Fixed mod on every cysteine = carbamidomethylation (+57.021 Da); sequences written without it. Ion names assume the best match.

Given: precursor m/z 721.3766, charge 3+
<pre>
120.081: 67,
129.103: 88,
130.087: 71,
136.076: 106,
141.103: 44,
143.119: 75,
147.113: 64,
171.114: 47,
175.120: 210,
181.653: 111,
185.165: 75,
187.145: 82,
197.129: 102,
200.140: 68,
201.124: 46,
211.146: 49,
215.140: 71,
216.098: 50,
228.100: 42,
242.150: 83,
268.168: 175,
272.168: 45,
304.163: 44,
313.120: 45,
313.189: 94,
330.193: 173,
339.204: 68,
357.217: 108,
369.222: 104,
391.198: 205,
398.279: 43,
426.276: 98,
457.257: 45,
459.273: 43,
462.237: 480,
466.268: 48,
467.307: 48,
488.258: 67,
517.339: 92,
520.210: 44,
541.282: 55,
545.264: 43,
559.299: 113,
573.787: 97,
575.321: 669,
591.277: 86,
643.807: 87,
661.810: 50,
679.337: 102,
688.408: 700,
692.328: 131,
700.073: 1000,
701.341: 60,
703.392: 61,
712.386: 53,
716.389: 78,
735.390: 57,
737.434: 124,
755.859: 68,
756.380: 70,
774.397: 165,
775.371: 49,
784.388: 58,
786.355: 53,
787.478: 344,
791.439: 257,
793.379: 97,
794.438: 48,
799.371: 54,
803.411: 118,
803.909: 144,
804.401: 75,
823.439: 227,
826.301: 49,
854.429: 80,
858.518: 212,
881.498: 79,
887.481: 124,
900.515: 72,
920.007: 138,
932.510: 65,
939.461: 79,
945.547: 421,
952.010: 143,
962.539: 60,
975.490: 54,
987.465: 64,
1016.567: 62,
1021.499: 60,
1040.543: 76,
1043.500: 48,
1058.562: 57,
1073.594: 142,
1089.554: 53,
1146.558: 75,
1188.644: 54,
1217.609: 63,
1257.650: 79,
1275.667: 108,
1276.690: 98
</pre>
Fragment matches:
  688.408 y6
  575.321 y5
  462.237 y4
  945.547 y9
  787.478 y7
  858.518 y8
  175.120 y1
  391.198 y3
  268.168 b3-H2O
  774.397 b8
  1073.594 y11
  887.481 b9
  559.299 b6
  1275.667 y13
  357.217 b4
  197.129 b2-H2O
  242.150 int. QI
  187.145 a2
  1257.650 y13-H2O
  143.119 int. AV-CO
  1146.558 b12
  215.140 b2
  756.380 b8-H2O
  339.204 b4-H2O
  488.258 b5
  1217.609 b13
  1016.567 y10
  541.282 b6-H2O
  1188.644 y12
  1089.554 b11
  216.098 int. SQ
  171.114 int. AV
  201.124 int. IS
  304.163 y2
Proposed peptide: LTAAMASQISDGASAVLLASER [99%]
Modified residues: none
Chemical formula: C90H156N26O33S
Error: +1.4 ppm
Cleavages seen: 18 of 21
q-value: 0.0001
From protein: Steroid 3-ketoacyl-CoA thiolase FadA6 (fadA6, I6XHJ3)
Residues: 256-277
Organism: Mycobacterium tuberculosis
Precursor neutral mass: 2161.108 Da
Order taken from the database: L1-T2, S7-Q8

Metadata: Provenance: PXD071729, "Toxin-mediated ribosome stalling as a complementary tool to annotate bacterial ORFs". The sample originates from Mycobacterium tuberculosis H37Rv. Cleaved with trypsin. Spectra were acquired on Orbitrap Eclipse.